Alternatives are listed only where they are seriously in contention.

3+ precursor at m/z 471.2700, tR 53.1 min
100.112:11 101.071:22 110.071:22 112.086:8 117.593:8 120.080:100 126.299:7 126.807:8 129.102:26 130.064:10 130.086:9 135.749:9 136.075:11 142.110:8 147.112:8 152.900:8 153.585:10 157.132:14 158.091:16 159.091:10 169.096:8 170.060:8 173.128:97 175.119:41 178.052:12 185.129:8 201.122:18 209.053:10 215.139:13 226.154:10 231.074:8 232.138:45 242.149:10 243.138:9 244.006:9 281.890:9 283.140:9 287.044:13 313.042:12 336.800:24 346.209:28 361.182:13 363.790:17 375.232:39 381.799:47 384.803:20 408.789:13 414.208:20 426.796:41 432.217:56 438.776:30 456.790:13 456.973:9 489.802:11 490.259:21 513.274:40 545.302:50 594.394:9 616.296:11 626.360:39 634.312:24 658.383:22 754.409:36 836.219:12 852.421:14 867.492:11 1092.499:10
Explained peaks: 175.12 = y1 +R | 232.14 = y2 +G | 361.18 = y3 +E | 432.22 = y4 +A | 545.30 = y5 +L | 658.38 = y6 +L | 414.21 = b3 +QRE | 513.27 = b4 +V | 626.36 = b5 +L | 754.41 = b6 +Q | 867.49 = b7 +L | 158.09 = y1-NH3 | 101.07 = a1 | 112.09 = imm(R-NH3)
First choice: QREVLQLLAEGR
How sure: 99%
Alternatives: none close
Mods: none
Molecular formula: C60H106N20O19
Explained intensity: 31%
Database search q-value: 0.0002
Protein match: Response regulator, LuxR family (NITMOv2_4017, A0A0K2GHK1)
Position in protein: 155-166
Species: Nitrospira moscoviensis
Precursor neutral mass: 1410.788 Da
Order not shown by the fragments: Q1-E3

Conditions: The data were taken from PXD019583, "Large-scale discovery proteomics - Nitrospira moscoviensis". This sample is of Nitrospira moscoviensis origin. Sample conditions: run type: fraction series; strain: M-1; genome: NZ_CP011801.1; material: cells; medium: NOB mineral salts medium with nitrite; setting: membrane bioreactor, steady state; extract: soluble protein fraction, high pH reversed-phase fractionated; fraction: high pH fraction 5. The peptides come from proteins digested with trypsin. Analysis was carried out on Q Exactive.